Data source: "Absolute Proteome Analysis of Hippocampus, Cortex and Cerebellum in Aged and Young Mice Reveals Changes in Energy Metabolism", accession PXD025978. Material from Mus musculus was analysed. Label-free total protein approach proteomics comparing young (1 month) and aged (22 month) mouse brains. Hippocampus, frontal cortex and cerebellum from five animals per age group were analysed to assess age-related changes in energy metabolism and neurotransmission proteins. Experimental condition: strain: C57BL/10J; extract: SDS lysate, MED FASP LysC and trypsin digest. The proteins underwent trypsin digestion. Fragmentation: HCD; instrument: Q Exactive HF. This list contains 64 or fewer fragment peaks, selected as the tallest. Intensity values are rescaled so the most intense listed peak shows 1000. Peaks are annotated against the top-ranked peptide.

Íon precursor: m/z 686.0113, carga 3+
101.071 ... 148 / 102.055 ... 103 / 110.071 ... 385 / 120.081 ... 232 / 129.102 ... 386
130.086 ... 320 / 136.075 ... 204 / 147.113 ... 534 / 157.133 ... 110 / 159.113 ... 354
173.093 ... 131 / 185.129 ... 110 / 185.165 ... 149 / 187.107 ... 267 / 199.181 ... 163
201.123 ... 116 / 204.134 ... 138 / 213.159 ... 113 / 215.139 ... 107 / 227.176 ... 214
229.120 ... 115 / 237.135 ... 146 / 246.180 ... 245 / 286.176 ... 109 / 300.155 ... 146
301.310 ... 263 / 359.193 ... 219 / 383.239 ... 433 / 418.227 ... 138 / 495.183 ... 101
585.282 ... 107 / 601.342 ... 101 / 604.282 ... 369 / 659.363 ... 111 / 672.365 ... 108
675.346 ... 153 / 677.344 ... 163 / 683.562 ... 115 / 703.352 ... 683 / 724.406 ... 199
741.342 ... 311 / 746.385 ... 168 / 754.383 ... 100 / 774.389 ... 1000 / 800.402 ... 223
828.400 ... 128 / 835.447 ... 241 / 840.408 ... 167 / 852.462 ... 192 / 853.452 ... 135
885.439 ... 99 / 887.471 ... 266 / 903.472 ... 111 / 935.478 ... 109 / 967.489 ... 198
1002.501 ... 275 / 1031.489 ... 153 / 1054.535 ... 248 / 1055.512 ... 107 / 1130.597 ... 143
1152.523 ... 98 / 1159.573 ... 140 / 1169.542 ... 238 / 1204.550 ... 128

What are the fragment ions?
101.071 -> immonium Q, 110.071 -> immonium H, 120.081 -> immonium F, 129.102 -> y1-H2O, 130.086 -> y1-NH3, 147.113 -> y1, 157.133 -> int(AL-CO), 185.129 -> int(AL), 201.123 -> int(LD-CO), 229.120 -> int(LD), 237.135 -> int(HV), 246.180 -> y2, 300.155 -> int(ALD), 383.239 -> y3, 418.227 -> y7-NH3(2+), 585.282 -> y10(2+), 604.282 -> b5, 677.344 -> y12(2+), 703.352 -> b6, 724.406 -> y6, 774.389 -> b7, 828.400 -> b15-H2O(2+), 835.447 -> y7-NH3, 852.462 -> y7, 887.471 -> b8, 967.489 -> y8, 1002.501 -> b9, 1054.535 -> y9, 1152.523 -> y10-NH3, 1169.542 -> y10, 1204.550 -> b11

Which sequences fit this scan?
DNRFAVALDSDQNNIHVK
Conf.: 0.99
Alternative assignments: none

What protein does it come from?
Transcription elongation factor SPT5 (Supt5h, O55201), residues 578 to 595.